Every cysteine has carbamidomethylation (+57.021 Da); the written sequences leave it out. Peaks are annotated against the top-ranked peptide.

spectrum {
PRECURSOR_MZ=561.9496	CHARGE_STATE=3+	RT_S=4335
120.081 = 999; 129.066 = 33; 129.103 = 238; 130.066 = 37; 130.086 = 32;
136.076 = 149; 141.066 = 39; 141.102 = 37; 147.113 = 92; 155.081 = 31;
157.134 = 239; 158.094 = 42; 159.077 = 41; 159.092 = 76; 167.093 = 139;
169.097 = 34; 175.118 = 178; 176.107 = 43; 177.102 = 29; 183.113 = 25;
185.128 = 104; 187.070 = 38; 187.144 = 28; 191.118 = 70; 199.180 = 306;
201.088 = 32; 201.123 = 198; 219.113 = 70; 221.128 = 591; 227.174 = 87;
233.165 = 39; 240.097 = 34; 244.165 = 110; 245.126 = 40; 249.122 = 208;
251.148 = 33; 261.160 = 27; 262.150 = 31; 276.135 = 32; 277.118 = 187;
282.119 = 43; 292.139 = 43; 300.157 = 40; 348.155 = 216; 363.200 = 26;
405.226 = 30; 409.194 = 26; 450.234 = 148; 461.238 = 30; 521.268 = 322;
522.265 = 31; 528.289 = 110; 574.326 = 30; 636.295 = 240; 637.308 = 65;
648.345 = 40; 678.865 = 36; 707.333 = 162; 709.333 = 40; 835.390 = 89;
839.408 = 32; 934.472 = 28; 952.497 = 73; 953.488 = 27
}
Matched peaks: y1 = 175.118 | y2 = 262.150 | y3 = 363.200 | y4 = 450.234 | y5 = 521.268 | y6 = 636.295 | y7 = 707.333 | y8 = 835.390 | b2 = 227.174 | b5 = 574.326 | y1-NH3 = 158.094 | y2-NH3 = 245.126 | y8-H2O++ = 409.194 | a2 = 199.180 | internal AS-H2O = 141.066 | internal AS = 159.077 | internal AD = 187.070 | internal AF-CO = 191.118 | internal EA = 201.088 | internal AF = 219.113 | internal IF-CO = 233.165 | internal FE-CO = 249.122 | internal IF = 261.160 | internal FQ = 276.135 | internal FE = 277.118 | internal FEA = 348.155 | internal IFEA = 461.238 | imm(F) = 120.081
Plausible peptides:
1. LIFEAFQQADASTSR - tentative
2. IIFEAFQQADASTSR - tentative
I/L variants: identical fragment masses.

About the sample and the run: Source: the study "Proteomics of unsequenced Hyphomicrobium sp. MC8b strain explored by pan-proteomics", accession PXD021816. Species: Hyphomicrobium sp. MC8b. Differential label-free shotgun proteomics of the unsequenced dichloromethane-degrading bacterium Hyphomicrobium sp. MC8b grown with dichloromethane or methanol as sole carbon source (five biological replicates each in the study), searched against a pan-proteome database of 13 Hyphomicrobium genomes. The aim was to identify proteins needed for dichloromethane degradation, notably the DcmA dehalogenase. Recorded for this sample: strain: MC8b; material: cells; medium: mineral minimal medium; time: exponential phase; genome: PRJEB40967. Peptides were generated by digestion with trypsin. The experiment used Q Exactive HF as its mass spectrometer.